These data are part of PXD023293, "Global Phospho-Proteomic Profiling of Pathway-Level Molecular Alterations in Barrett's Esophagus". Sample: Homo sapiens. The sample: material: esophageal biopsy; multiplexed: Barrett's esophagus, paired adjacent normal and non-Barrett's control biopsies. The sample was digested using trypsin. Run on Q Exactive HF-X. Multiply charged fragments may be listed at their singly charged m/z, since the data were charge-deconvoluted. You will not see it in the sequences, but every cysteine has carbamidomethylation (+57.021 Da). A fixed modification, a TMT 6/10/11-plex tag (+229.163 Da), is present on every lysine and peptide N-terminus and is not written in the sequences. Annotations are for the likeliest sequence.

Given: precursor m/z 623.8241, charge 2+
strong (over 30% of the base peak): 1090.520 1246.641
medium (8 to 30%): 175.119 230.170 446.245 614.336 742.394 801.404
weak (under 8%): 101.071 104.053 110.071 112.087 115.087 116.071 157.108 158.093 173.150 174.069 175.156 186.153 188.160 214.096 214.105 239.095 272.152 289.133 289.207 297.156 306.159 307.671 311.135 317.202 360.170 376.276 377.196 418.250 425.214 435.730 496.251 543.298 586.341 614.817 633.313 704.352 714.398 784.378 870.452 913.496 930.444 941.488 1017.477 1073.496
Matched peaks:
175.119: y1 +R
306.159: y2 +M
377.196: y3 +A
633.313: y5 +QQ
704.352: y6 +A
801.404: y7 +P
930.444: y8 +E
317.202: b1 +S
446.245: b2 +E
543.298: b3 +P
614.336: b4 +A
742.394: b5 +Q
870.452: b6 +Q
941.488: b7 +A
157.108: y1-H2O
158.093: y1-NH3
289.133: y2-NH3
360.170: y3-NH3
784.378: y7-NH3
289.207: a1
418.250: a2
586.341: a4
714.398: a5
913.496: a7
614.817: precursor-H2O++
1246.641: precursor
297.156: int. PAQ
425.214: int. PAQQ
496.251: int. PAQQA
101.071: Q immonium
104.053: M immonium
112.087: R-NH3 immonium
230.170: tag ion
Ranked matches: {"SEPAQQAMR": 0.99}
Monoisotopic mass: 1245.6339 Da; Error: -0.2 ppm; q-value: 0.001; Organism: Homo sapiens; Observed mass: 1245.634 Da; Termini: one end was not made by the enzyme